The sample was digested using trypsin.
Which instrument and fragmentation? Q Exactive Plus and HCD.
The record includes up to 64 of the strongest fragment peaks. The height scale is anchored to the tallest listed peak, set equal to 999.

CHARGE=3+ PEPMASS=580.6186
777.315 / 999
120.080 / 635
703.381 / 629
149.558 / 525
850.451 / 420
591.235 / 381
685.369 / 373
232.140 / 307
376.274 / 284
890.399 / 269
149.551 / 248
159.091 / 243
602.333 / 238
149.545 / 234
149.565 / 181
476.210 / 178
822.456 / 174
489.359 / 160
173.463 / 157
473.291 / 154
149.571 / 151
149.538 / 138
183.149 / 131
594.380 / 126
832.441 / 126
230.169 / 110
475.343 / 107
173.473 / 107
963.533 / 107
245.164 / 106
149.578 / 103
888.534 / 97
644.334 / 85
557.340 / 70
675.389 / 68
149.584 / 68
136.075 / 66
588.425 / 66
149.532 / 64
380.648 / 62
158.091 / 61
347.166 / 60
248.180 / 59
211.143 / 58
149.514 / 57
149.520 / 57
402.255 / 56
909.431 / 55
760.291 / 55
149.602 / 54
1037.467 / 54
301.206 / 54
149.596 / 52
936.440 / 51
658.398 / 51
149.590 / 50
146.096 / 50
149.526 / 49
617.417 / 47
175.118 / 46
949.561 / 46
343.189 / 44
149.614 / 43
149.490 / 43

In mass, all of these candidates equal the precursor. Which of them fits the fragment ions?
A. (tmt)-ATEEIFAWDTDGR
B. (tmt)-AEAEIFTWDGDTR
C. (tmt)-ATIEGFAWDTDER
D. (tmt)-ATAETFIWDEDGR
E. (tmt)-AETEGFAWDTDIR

Candidate D.

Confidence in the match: 99%
Identified fragments: {"120.080": "immonium F", "158.091": "y1-NH3", "159.091": "immonium W", "175.118": "y1", "230.169": "tag ion", "232.140": "y2", "301.206": "b1", "347.166": "y3", "380.648": "y6-NH3++", "402.255": "b2", "473.291": "b3", "476.210": "y4", "591.235": "y5", "602.333": "b4", "675.389": "a5", "685.369": "b5-H2O", "703.381": "b5", "760.291": "y6-NH3", "777.315": "y6", "822.456": "a6", "832.441": "b6-H2O", "850.451": "b6", "890.399": "y7", "963.533": "b7", "1037.467": "y8"}